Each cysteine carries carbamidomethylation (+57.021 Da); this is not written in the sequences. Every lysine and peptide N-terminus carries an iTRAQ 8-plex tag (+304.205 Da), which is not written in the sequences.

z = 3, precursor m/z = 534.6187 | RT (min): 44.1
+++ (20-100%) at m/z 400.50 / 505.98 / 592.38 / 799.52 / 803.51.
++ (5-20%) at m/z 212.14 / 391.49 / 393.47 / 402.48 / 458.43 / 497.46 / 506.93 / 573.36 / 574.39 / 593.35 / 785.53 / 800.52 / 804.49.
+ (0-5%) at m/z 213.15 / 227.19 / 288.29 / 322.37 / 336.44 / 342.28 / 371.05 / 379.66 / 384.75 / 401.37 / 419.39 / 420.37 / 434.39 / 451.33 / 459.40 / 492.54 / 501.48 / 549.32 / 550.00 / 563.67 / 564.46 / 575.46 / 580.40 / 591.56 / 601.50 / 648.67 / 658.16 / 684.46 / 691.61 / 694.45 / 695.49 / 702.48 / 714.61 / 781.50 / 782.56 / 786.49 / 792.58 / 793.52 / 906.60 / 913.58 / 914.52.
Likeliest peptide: EASPNPEDGIIR
Est. probability: 99%
Modifications: only the fixed ones
Calculated monoisotopic mass: 1600.8364 Da
Matched intensity: 74%
Fragment matches: 288.29 y2+ | 391.49 y7-H2O++ | 400.50 y7++ | 434.39 b1+ | 458.43 y4+ | 459.40 y4+ iso1 | 505.98 y9++ | 573.36 y5+ | 592.38 b3+ | 593.35 b3+ iso1 | 702.48 y6+ | 781.50 y7-H2O+ | 782.56 y7-H2O+ iso1 | 785.53 b5-H2O+ | 799.52 y7+ | 800.52 y7+ iso1 | 803.51 b5+ | 804.49 b5+ iso1

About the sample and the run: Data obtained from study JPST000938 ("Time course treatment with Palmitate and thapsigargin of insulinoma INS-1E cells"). Source organism: Rattus rattus. Sample details: material: INS-1E insulinoma cells; strain: INS-1E. Enzyme used for proteolysis: trypsin. Peptides were fragmented with CID and the spectra were recorded on LTQ Orbitrap Velos. MS2 resolution: low (0.5 m/z tolerance).